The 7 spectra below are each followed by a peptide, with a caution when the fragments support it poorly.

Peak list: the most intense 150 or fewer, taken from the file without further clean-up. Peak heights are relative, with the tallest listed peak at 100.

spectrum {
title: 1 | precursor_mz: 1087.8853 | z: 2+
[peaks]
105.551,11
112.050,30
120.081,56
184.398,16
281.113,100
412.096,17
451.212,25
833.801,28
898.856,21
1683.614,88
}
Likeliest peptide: KEESEEES[Phospho]DDDM[Oxidation]GFGLFD (less likely); alternatively KEES[Phospho]EEESDDDM[Oxidation]GFGLFD (less likely)
Measured neutral mass: 2173.756 Da
Peak identities (top candidate): y_2 281.113, b_15-H3PO4 1683.614, imm. F 120.081, y_4 451.212, b_16-H3PO4++ 898.856

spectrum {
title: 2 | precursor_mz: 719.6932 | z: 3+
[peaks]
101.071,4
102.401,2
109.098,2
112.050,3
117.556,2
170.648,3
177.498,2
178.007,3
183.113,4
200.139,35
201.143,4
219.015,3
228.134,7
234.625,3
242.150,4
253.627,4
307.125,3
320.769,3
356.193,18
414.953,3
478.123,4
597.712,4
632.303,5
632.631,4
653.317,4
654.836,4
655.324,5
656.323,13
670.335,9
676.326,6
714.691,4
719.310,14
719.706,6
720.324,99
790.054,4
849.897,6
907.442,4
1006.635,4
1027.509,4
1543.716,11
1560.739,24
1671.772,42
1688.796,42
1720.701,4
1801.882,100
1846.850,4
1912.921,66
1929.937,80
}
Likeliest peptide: NLQLQQQQQQHQQHQSR (highly likely)
Bonds covered: 5 of 16; Measured neutral mass: 2156.058 Da; Order not fixed by the main ion series: N1-L2, Q6-Q12, Q13-R17
Peak identities: y_14 1801.882, y_15 1929.937, y_15-NH3 1912.921, y_13 1688.796, y_13-NH3 1671.772, a_2 200.139, y_12 1560.739, b_3 356.193, y_12-NH3 1543.716, b_2 228.134, y_5 655.324, imm. Q 101.071, a_2 M+1 201.143, int LQ 242.150

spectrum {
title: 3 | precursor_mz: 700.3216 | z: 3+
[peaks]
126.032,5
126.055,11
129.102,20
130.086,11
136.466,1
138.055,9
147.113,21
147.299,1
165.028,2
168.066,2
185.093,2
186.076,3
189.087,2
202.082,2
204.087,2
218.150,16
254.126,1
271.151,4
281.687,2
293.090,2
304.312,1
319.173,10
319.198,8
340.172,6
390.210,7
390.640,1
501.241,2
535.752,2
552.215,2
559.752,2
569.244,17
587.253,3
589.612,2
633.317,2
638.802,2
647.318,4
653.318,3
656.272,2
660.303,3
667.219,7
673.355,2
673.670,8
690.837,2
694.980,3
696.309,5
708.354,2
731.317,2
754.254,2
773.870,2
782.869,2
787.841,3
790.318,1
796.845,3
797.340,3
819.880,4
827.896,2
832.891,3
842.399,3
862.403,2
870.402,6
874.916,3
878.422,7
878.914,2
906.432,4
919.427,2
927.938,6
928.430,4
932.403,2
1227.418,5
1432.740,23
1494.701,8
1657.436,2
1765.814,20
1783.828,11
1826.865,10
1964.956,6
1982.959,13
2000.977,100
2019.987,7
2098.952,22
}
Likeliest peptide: RNS[Phospho]NDSPSRTPVSNSTTAK (almost certain)
Bonds covered: 8 of 18; Measured neutral mass: 2097.943 Da; Order not fixed by the main ion series: R1-N2, S3-D5, P7-V12, S13-N14, S15-T16
Peak identities: y_14 1432.740, precursor 2098.952, y_1 147.113, y_1-H2O 129.102, b_5-H3PO4 569.244, y_2 218.150, b_17-H3PO4 1783.828, y_1-NH3 130.086, b_14-H3PO4 1494.701, y_3 319.198, b_5 667.219, b_18-H3PO4++ 927.938, b_3-H3PO4 340.172, b_12++ 696.309, b_2 271.151, b_12-H3PO4++ 647.318, b_14++ 796.845, b_14++ M+1 797.340, b_14-H2O++ 787.841, b_13-H3PO4++ 690.837, b_6 754.254, y_7 708.354, b_13-NH3++ 731.317, b_17-H2O++ 932.403, y_13++ 673.355, b_6-H3PO4 656.272, b_2-NH3 254.126

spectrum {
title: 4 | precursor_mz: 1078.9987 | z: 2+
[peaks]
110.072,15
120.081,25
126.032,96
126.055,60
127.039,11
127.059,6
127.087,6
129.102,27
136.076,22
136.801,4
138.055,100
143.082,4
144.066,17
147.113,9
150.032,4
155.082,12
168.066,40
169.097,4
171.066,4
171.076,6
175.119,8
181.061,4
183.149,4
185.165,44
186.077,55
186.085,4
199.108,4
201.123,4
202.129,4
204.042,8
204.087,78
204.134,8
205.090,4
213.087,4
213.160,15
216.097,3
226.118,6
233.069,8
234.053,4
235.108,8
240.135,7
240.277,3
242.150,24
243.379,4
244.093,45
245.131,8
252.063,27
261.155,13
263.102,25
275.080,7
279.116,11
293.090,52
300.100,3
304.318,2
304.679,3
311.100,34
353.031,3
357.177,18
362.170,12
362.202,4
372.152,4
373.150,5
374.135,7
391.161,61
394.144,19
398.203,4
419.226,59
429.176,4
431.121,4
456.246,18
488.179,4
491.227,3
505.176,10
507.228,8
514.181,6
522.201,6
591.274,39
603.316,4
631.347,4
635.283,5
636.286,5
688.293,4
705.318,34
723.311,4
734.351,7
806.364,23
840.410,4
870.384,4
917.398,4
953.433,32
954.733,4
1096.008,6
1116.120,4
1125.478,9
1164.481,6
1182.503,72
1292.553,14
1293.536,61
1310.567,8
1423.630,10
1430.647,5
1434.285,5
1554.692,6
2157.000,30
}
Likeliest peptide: VIQDFMIQGGDFTNGDGTGGK (almost certain)
Bonds covered: 16 of 20; Protein match: Peptidyl-prolyl cis-trans isomerase (A0A913XIF2); Residues: 79-99; Measured neutral mass: 2155.983 Da; Order not fixed by the main ion series: V1-I2, Q3-D4, G10-D11, G15-D16
Peak identities: y_13 1182.503, int QDF 391.161, y_14-NH3 1293.536, y_5 419.226, a_2 185.165, y_7 591.274, y_8 705.318, y_10 953.433, precursor 2157.000, y_1-H2O 129.102, imm. F 120.081, y_9 806.364, int DFM 394.144, b_4 456.246, int IQD 357.177, b_2 213.160, y_14-H2O 1292.553, y_3 261.155, y_1 147.113, y_12 1125.478, y_14 1310.567, y_2 204.134, int DFMI 507.228, b_6 734.351, y_16 1554.692, int QDFM 522.201, y_8-NH3 688.293, b_5 603.316, y_4 362.202, int GTG 216.097

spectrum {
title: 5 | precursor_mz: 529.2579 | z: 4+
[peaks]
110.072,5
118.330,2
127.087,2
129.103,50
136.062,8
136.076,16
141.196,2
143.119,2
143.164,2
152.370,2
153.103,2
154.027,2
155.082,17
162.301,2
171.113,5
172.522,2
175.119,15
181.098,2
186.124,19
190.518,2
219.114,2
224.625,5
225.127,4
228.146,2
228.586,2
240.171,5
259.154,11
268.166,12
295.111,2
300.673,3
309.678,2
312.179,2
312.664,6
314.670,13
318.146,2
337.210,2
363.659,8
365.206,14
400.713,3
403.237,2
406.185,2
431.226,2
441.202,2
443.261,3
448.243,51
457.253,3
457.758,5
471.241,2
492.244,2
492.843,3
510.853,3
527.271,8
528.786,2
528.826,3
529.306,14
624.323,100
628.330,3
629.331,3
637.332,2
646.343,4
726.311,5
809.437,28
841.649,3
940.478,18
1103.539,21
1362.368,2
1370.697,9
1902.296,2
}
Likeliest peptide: RAHT[Phospho]PTPGIYMGKPSQHR (almost certain)
Bonds covered: 11 of 17; Protein match: RRM domain-containing protein (A0A913WWF5); Residues: 201-218; Measured neutral mass: 2113.002 Da; Order not fixed by the main ion series: R1-A2, T4-T6, G8-I9, G12-K13, S15-Q16
Peak identities: y_5 624.323, b_4-H3PO4 448.243, y_7 809.437, y_9 1103.539, int GK 186.124, y_8 940.478, int PG 155.082, imm. Y 136.076, y_1 175.119, b_3 365.206, int PGI 268.166, y_12 1370.697, y_4 527.271, b_6-H2O++ 363.659, y_5++ 312.664, imm. H 110.072, int GI 171.113, b_4-H3PO4++ 224.625, b_6-H2O 726.311, b_6-H3PO4 646.343, int PTPGIY 629.331, y_11-H2O++ 628.330, b_8-H3PO4++ 400.713, b_9-H3PO4++ 457.253, int PG-CO 127.087, b_2 228.146, y_11++ 637.332, a_3 337.210, int PGIY 431.226, int YM 295.111, y_2 312.179, int GI-CO 143.119

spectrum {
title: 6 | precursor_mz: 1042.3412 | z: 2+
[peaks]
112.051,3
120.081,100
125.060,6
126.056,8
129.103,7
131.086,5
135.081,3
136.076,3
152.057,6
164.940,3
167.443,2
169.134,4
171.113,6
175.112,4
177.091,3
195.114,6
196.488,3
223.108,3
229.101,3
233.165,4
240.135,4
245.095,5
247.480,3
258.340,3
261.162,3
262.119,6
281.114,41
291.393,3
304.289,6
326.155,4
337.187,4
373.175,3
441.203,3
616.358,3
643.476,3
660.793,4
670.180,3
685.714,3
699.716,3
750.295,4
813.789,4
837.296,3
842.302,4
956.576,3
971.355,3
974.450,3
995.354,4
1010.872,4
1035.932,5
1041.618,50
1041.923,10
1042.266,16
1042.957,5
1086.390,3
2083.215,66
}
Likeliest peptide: KEDS[Phospho]ESS[Phospho]DEDM[Oxidation]GFGLFD (less likely); alternatively KEDS[Phospho]ES[Phospho]SDEDM[Oxidation]GFGLFD (less likely); alternatively KEDSES[Phospho]S[Phospho]DEDM[Oxidation]GFGLFD (less likely)
Measured neutral mass: 2082.668 Da
Peak identities (top candidate): imm. F 120.081, y_2 281.114, int GFG 262.119, b_2-H2O 240.135, b_3 373.175

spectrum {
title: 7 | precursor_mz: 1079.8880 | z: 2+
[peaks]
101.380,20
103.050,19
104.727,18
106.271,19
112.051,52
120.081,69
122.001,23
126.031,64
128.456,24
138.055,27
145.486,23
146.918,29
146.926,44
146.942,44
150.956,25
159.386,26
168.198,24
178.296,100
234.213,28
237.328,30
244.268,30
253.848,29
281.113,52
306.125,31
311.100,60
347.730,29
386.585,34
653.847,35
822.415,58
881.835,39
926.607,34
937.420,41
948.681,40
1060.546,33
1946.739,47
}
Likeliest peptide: KEESEEES[Phospho]DDDMGFGLFD (less likely); alternatively KEES[Phospho]EEESDDDMGFGLFD (less likely)
Measured neutral mass: 2157.761 Da
Peak identities (top candidate): imm. F 120.081, y_2 281.113

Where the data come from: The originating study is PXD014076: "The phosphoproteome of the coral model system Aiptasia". Sample: Exaiptasia diaphana. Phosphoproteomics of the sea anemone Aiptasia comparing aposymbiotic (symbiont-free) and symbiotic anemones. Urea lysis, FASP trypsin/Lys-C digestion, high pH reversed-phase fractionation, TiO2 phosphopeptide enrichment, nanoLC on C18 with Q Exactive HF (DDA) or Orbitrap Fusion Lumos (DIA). The proteins were cleaved with trypsin. Where isotope peaks gave a fragment's charge, it was converted to its singly charged m/z.